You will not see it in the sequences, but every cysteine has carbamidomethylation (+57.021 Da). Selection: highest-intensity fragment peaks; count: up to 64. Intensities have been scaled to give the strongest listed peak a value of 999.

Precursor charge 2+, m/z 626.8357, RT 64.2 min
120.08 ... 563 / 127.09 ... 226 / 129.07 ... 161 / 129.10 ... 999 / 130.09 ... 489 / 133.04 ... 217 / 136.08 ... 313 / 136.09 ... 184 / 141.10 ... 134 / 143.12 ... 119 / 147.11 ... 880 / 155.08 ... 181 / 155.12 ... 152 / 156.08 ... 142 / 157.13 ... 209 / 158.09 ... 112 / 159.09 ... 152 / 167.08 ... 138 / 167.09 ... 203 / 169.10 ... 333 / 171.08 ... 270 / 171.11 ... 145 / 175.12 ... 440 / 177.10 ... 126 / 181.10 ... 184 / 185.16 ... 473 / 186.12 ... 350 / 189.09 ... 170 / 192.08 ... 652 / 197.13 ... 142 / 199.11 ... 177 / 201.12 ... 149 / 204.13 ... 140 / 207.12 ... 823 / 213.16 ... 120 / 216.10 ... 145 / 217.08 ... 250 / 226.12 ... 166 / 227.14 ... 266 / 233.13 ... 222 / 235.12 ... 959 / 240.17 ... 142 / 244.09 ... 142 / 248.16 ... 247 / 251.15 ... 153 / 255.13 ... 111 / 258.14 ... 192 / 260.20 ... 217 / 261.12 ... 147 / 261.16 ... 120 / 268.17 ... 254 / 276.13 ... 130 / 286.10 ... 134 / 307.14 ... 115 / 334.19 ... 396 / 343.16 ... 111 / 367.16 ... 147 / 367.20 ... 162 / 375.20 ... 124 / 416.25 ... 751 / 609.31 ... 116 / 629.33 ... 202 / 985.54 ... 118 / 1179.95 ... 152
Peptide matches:
  [Delta:H(2)C(2)]-AHVFQIDPATK	0.85
Modifications: an acetaldehyde adduct on the N-terminus
Precursor mass error: -3.4 ppm
Explained intensity: 38%
Bond coverage: 6 of 10
Protein: Homer protein homolog 3 (HOMER3, Q9NSC5)
Position in protein: 14-24
Protein's organism: Homo sapiens
Observed mass: 1251.657 Da
Peak identities:
immonium F 120.08
y1-H2O 129.10
y1-NH3 130.09
y1 147.11
a2 207.12
b2 235.12
y2 248.16
b3 334.19
int VFQ 375.20
y4 416.25
b5 609.31

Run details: The biological material was derived from Homo sapiens. Conditions of this sample: strain: OCI-AML5; material: cells. enzyme=trypsin. Measured on Q Exactive HF (HCD).